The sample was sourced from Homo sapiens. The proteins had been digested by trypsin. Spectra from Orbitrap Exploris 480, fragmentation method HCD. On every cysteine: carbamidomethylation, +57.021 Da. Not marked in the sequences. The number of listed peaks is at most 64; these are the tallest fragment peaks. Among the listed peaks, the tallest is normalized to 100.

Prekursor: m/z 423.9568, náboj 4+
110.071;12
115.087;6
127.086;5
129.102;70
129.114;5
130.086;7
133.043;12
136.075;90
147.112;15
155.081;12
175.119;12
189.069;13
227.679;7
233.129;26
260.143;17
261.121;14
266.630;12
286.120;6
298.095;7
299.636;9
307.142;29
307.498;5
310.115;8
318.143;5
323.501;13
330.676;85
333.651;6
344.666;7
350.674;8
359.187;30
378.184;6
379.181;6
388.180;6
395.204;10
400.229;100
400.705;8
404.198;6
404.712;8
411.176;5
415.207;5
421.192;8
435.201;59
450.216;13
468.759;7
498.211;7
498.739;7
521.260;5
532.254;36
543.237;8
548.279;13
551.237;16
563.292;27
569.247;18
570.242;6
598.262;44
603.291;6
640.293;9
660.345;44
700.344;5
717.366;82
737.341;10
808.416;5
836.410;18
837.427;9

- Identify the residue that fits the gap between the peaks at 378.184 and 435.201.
  The peaks are 57.017 apart, matching glycine (G) with residue mass 57.021.

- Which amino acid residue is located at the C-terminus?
  Residue: lysine (K).

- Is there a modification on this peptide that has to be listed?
  Modifications to report: none.

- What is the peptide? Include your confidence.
  #1 MKPDDSKPPVYGACK (confidence 99%)

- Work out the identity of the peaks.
  y1 = 147.112; y2 = 307.142; y3 = 378.184; y4 = 435.201; y5 = 598.262; y5++ = 299.636; y14+++ = 521.260; b2 = 260.143; b8++ = 450.216; b9++ = 498.739; b10++ = 548.279; y1-H2O = 129.102; y1-NH3 = 130.086; PDDSK internal = 543.237; PDDSKP internal = 640.293; imm C(cam) = 133.043; imm Y = 136.075

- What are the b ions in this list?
  b2, b8, b9 and b10.

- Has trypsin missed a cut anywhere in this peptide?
  None present.

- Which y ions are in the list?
  y1, y2, y3, y4, y5 and y14.

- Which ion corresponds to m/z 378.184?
  The ion observed at m/z 378.184 is y3. It represents the last 3 residues (ACK), charge 1+.